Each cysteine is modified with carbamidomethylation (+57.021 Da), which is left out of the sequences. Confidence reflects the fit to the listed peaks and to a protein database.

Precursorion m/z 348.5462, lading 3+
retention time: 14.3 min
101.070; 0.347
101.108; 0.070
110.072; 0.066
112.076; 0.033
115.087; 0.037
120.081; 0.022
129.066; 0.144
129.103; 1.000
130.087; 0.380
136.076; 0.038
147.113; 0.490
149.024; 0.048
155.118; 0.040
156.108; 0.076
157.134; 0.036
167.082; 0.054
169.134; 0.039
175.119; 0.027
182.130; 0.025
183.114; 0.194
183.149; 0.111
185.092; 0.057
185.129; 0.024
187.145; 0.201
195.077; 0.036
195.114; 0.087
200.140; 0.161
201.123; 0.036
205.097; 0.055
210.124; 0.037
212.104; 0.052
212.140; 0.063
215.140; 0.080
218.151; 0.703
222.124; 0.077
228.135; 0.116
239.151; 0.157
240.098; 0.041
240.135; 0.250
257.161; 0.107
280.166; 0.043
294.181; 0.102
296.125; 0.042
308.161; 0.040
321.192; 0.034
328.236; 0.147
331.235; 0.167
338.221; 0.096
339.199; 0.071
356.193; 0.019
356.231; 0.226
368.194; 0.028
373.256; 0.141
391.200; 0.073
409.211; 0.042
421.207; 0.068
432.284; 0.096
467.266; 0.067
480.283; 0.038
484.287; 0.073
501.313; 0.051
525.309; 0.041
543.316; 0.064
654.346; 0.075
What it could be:
1. KQVQQTIAK 0.99
PTMs: none; Chemical formula: C45H82N14O14; Calculated monoisotopic mass: 1042.6135 Da; Precursor mass error: +3.1 ppm; Share of listed intensity explained: 69%; Cleavages seen: 7 of 8; Protein match: Small ribosomal subunit protein uS2 (rpsB, A0AA87TEF1); Position in protein: 74-82; Order taken from the database: K1-Q2
Peak assignments:
101.070; 0.347 "Imm-Q"
101.108; 0.070 "a1"
110.072; 0.066 "unassigned"
112.076; 0.033 "unassigned"
115.087; 0.037 "unassigned"
120.081; 0.022 "b2-H2O++"
129.066; 0.144 "unassigned"
129.103; 1.000 "y1-H2O"
130.087; 0.380 "y1-NH3"
136.076; 0.038 "unassigned"
147.113; 0.490 "y1"
149.024; 0.048 "unassigned"
155.118; 0.040 "unassigned"
156.108; 0.076 "unassigned"
157.134; 0.036 "IA-CO internal"
167.082; 0.054 "unassigned"
169.134; 0.039 "unassigned"
175.119; 0.027 "unassigned"
182.130; 0.025 "unassigned"
183.114; 0.194 "unassigned"
183.149; 0.111 "unassigned"
185.092; 0.057 "unassigned"
185.129; 0.024 "IA internal"
187.145; 0.201 "TI-CO internal"
195.077; 0.036 "unassigned"
195.114; 0.087 "unassigned"
200.140; 0.161 "y2-H2O"
201.123; 0.036 "y2-NH3"
205.097; 0.055 "unassigned"
210.124; 0.037 "unassigned"
212.104; 0.052 "unassigned"
212.140; 0.063 "unassigned"
215.140; 0.080 "TI internal"
218.151; 0.703 "y2"
222.124; 0.077 "unassigned"
228.135; 0.116 "QV internal"
239.151; 0.157 "b2-H2O"
240.098; 0.041 "unassigned"
240.135; 0.250 "b2-NH3"
257.161; 0.107 "b2"
280.166; 0.043 "unassigned"
294.181; 0.102 "unassigned"
296.125; 0.042 "unassigned"
308.161; 0.040 "unassigned"
321.192; 0.034 "unassigned"
328.236; 0.147 "a3"
331.235; 0.167 "y3"
338.221; 0.096 "b3-H2O"
339.199; 0.071 "unassigned"
356.193; 0.019 "QVQ internal"
356.231; 0.226 "b3"
368.194; 0.028 "unassigned"
373.256; 0.141 "unassigned"
391.200; 0.073 "unassigned"
409.211; 0.042 "unassigned"
421.207; 0.068 "unassigned"
432.284; 0.096 "y4"
467.266; 0.067 "b4-NH3"
480.283; 0.038 "unassigned"
484.287; 0.073 "b4"
501.313; 0.051 "unassigned"
525.309; 0.041 "unassigned"
543.316; 0.064 "y5-NH3"
654.346; 0.075 "unassigned"

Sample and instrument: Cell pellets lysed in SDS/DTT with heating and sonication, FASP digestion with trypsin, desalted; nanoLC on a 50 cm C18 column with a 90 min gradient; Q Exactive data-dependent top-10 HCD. Sample conditions: material: cell pellet. Digested with trypsin. Run on Q Exactive.